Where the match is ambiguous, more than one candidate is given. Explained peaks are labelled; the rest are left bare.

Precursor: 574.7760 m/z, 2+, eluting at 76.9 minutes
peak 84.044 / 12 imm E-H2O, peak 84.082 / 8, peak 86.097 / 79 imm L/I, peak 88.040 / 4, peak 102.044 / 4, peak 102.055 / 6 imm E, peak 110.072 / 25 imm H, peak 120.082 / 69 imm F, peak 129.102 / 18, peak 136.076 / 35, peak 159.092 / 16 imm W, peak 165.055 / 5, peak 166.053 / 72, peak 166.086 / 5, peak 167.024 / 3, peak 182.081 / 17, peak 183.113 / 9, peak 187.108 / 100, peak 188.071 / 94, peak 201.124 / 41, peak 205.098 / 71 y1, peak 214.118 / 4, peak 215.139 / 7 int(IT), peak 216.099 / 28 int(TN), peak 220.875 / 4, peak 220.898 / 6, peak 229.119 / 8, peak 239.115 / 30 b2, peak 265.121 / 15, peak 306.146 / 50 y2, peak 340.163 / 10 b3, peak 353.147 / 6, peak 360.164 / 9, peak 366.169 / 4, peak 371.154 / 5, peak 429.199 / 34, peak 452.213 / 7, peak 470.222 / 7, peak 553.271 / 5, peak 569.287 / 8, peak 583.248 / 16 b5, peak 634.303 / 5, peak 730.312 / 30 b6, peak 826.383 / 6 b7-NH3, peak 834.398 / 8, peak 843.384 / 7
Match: THTNEFITW (99%)
Error: +6.6 ppm | Explained intensity: 45% | Bonds covered: 6 of 8 | Species: Homo sapiens | Neutral mass: 1147.537 Da

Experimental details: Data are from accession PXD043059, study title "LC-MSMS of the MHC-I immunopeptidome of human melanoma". The sample material stems from Homo sapiens. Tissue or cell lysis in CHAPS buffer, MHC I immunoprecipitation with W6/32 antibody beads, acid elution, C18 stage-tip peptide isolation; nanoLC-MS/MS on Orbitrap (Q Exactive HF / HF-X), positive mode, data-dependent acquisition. Sample conditions: extract: MHC class I immunoprecipitated peptides. Protease treatment was omitted before the peptides were measured.